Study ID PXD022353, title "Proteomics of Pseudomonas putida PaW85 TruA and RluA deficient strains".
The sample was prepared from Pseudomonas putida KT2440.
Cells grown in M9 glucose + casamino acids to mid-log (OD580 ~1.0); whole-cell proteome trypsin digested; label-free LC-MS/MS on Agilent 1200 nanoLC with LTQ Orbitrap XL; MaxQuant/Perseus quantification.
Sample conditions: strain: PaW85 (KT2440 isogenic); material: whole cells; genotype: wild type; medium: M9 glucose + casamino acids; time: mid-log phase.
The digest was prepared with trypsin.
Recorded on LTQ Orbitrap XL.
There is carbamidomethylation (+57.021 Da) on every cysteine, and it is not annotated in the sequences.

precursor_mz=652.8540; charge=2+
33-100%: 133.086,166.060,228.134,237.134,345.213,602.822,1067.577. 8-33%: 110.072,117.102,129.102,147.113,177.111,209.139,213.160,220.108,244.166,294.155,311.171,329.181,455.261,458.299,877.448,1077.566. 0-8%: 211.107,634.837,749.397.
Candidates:
  VQTVQFFPNPK - confident, 99%
Error: +0.7 ppm
Bond coverage: 7 of 10
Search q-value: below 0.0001
Residues the ladder does not order: V1-Q2, P8-N9
Annotated peaks:
147.113: y1
244.166: y2
455.261: y4
749.397: y6
877.448: y7
1077.566: y9
228.134: b2
329.181: b3
129.102: y1-H2O
211.107: b2-NH3
311.171: b3-H2O